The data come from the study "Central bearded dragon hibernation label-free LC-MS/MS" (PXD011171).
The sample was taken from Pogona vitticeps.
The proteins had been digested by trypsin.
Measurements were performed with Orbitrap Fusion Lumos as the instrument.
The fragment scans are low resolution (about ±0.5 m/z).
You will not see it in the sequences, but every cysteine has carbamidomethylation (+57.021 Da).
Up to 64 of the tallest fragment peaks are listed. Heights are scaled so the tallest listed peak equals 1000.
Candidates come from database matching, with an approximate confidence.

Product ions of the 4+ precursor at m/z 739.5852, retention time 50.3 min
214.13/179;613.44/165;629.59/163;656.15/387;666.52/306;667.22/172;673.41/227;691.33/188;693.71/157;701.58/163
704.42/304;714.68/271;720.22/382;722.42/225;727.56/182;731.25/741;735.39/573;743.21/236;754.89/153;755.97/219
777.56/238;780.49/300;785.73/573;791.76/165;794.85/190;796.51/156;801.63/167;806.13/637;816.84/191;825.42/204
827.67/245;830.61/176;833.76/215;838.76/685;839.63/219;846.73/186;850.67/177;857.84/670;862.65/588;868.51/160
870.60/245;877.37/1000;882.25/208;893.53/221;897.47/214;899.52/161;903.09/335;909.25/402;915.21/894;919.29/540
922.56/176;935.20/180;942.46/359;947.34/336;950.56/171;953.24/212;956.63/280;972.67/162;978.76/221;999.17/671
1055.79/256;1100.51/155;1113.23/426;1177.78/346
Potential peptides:
* VNNGGCEDLCLLTAKGEISCSCRGER, 99%
Modifications: only the fixed ones | Elemental formula: C115H195N39O44S4 | Calculated mass: 2954.3103 Da | Error: +0.5 ppm | Intensity explained: 38% | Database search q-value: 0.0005 | Protein: Prolow-density lipoprotein receptor-related protein 1 isoform X1 (LRP1, A0A6J0SDP0) | Precursor neutral mass: 2954.312 Da | Order taken from the database: V1-N2, N3-G4, T13-R26
Matched peaks: 214.13 = b_2, 666.52 = y_17+++, 704.42 = y_18+++, 731.25 = b_7, 735.39 = parent-H2O++++, 785.73 = y_20+++, 806.13 = y_14++, 838.76 = y_21+++, 857.84 = y_22+++, 862.65 = y_15++, 919.29 = y_16++, 999.17 = y_17++, 1055.79 = y_18++, 1113.23 = y_19++, 1177.78 = y_20++